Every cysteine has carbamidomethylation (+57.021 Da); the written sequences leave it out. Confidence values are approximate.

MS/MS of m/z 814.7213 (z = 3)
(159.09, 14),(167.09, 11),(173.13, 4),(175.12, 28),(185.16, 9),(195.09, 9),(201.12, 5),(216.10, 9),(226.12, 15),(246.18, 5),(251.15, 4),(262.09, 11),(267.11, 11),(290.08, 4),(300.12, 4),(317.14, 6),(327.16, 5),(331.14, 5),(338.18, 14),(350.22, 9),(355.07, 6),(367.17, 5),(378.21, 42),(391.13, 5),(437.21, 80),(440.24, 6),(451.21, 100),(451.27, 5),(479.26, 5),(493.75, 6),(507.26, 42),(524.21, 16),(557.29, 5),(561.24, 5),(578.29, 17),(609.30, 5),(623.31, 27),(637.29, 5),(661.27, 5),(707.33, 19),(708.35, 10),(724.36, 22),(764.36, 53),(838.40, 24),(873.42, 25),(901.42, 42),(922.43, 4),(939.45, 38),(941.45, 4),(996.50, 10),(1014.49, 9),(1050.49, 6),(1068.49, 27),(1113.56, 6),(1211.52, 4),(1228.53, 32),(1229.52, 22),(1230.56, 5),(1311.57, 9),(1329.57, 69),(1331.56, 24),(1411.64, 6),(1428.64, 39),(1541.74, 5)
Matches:
#1 [Formyl]-VLHEAEGHIVTCETNTGEVYR | 90%
Mods: formylation on the N-terminus
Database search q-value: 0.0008
Protein: Small nuclear ribonucleoprotein Sm D3 (Snrpd3, P62320)
Location: 9-29
Protein's organism: Mus musculus
Order not fixed by the main ion series: V1-H3, G17-V19
Ion assignments:
(159.09, 14) = unassigned,(167.09, 11) = int. GH-28,(173.13, 4) = int. VT-28,(175.12, 28) = y1,(185.16, 9) = unassigned,(195.09, 9) = int. GH,(201.12, 5) = int. VT,(216.10, 9) = int. TN,(226.12, 15) = unassigned,(246.18, 5) = unassigned,(251.15, 4) = int. LH,(262.09, 11) = int. TC,(267.11, 11) = int. HE,(290.08, 4) = int. CE,(300.12, 4) = unassigned,(317.14, 6) = unassigned,(327.16, 5) = unassigned,(331.14, 5) = unassigned,(338.18, 14) = y2,(350.22, 9) = a3,(355.07, 6) = unassigned,(367.17, 5) = unassigned,(378.21, 42) = b3,(391.13, 5) = int. TCE,(437.21, 80) = int. EGHI,(440.24, 6) = unassigned,(451.21, 100) = b8^2+,(451.27, 5) = unassigned,(479.26, 5) = a4,(493.75, 6) = unassigned,(507.26, 42) = b4,(524.21, 16) = unassigned,(557.29, 5) = b10^2+,(561.24, 5) = unassigned,(578.29, 17) = b5,(609.30, 5) = unassigned,(623.31, 27) = y5,(637.29, 5) = unassigned,(661.27, 5) = unassigned,(707.33, 19) = b6,(708.35, 10) = unassigned,(724.36, 22) = y6,(764.36, 53) = b7,(838.40, 24) = y7,(873.42, 25) = a8,(901.42, 42) = b8,(922.43, 4) = y8-17,(939.45, 38) = y8,(941.45, 4) = unassigned,(996.50, 10) = unassigned,(1014.49, 9) = b9,(1050.49, 6) = y9-18,(1068.49, 27) = y9,(1113.56, 6) = b10,(1211.52, 4) = unassigned,(1228.53, 32) = y10,(1229.52, 22) = unassigned,(1230.56, 5) = unassigned,(1311.57, 9) = y11-18,(1329.57, 69) = y11,(1331.56, 24) = unassigned,(1411.64, 6) = unassigned,(1428.64, 39) = y12,(1541.74, 5) = y13

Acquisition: The sample derives from Mus musculus. For digestion, trypsin was used. MS instrument: Q Exactive | fragmentation: HCD.